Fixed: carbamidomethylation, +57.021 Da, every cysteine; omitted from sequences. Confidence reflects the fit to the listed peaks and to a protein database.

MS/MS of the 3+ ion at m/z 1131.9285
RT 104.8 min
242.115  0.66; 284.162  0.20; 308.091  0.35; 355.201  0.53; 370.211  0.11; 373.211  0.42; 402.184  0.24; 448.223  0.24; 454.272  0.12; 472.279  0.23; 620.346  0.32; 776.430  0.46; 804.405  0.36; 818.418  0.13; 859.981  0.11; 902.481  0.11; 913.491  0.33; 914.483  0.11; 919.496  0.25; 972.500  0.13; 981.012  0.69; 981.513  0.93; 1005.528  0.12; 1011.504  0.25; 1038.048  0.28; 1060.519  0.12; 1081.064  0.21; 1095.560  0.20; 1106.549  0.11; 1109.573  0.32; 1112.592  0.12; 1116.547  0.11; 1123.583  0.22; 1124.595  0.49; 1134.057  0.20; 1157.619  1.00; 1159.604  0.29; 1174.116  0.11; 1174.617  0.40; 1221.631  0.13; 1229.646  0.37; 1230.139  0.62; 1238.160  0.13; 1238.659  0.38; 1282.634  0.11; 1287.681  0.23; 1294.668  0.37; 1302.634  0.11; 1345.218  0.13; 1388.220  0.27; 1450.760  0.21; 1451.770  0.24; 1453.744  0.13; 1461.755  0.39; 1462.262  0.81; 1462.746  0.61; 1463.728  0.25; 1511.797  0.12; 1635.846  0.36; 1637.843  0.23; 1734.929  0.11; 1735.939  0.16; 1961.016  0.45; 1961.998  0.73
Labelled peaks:
y5 620.346
y7 776.430
y8 913.491
y10 1157.619
y11 1294.668
y13 1450.760
y15 1635.846
y15++ 818.418
y16 1734.929
y18 1961.016
y18++ 981.012
y20++ 1081.064
y21++ 1124.595
y22++ 1174.116
y23++ 1238.160
y24++ 1287.681
y26++ 1388.220
y27++ 1461.755
b4 373.211
b5 472.279
b9 919.496
y18-NH3++ 972.500
y23-NH3++ 1229.646
b3-H2O 242.115
b4-H2O 355.201
b5-H2O 454.272
VFSN internal 448.223
y18++ iso1 981.513
y23-NH3++ iso1 1230.139
y13 iso1 1451.770
y27++ iso1 1462.262
y16 iso1 1735.939
Peptide candidates: {"ASTLVFSNVQVSSLPEVGQGVHPFHGVSSWLK": "99%"}
Chemical formula: C155H237N41O45
Precursor mass error: +3.5 ppm
Explained intensity: 62%
Bonds covered: 17 of 31
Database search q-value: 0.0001
From protein: Putative extracellular matrix protein slit (A0A4D5S0L0)
Location: 82-113
Taxon: Ixodes scapularis
Precursor neutral mass: 3392.764 Da

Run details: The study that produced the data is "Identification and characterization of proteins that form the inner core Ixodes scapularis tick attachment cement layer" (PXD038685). Species listed for the study: Ixodes scapularis and Oryctolagus cuniculus. Conditions of this sample: extract: urea protein extract, trypsin digest. Proteolysis was carried out with trypsin. For these measurements the instrument was Q Exactive HF.